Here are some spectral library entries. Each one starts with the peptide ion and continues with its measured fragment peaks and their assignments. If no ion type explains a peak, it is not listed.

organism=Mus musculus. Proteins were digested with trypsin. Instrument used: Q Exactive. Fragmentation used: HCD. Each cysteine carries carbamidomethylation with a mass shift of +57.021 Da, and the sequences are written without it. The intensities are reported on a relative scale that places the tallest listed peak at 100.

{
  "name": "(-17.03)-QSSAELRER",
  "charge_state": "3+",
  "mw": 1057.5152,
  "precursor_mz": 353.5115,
  "mz": [84.045,86.097,102.055,112.087,158.092,175.118,199.071,230.634,287.176,342.692,351.697,387.216,443.235,556.319,685.362],
  "rel_int": [34,79,39,30,16,66,10,10,76,42,50,100,21,18,9],
  "ann": ["a1","immonium L/I","immonium E","immonium R-NH3","y1-NH3","y1","b2","y3²⁺","y4²⁺","y5-H2O²⁺","y5²⁺","y6²⁺","y3-NH3","y4-NH3","y5-NH3"]
}
P(correct): 98%